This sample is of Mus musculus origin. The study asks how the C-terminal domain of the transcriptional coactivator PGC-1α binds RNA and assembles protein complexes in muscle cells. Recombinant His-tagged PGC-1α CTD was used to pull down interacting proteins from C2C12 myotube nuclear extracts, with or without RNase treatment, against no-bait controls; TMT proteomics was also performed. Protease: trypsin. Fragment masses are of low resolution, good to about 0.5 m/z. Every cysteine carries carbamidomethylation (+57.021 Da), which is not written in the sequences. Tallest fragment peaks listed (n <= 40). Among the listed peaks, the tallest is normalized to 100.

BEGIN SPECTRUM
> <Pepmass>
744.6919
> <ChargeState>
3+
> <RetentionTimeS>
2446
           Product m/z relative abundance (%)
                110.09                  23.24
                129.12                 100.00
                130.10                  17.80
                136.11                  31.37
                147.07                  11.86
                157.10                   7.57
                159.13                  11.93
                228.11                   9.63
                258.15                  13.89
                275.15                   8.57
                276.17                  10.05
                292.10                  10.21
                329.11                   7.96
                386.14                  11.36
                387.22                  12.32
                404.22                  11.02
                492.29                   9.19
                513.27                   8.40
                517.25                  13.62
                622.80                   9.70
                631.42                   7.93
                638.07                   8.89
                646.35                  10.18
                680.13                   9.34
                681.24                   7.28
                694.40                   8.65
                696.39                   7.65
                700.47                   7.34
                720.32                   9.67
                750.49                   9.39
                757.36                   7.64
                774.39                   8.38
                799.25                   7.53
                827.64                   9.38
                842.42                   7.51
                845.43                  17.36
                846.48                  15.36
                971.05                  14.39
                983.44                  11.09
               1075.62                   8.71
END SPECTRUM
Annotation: 110.09 -> immonium H, 129.12 -> y1-H2O, 136.11 -> immonium Y, 147.07 -> y1, 258.15 -> y2-H2O, 275.15 -> b2-NH3, 276.17 -> y2, 292.10 -> b2, 386.14 -> y3-H2O, 387.22 -> y3-NH3, 404.22 -> y3, 517.25 -> y4, 638.07 -> b10²⁺, 646.35 -> y5, 694.40 -> b11²⁺, 750.49 -> y12²⁺, 757.36 -> y6-NH3, 774.39 -> y6, 842.42 -> a7, 845.43 -> y7, 971.05 -> y16²⁺
Top candidate: YKALEQHDCEIAQEIQEK
Confidence in the match: confident, 99%
Theoretical neutral mass: 2231.0528 Da | Precursor mass error: +0.5 ppm | Intensity explained: 66% | Backbone bonds with an ion: 10 of 17 | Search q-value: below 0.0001 | Observed mass: 2231.054 Da | Order not fixed by the main ion series: Y1-K2, A3-Q6, H7-E10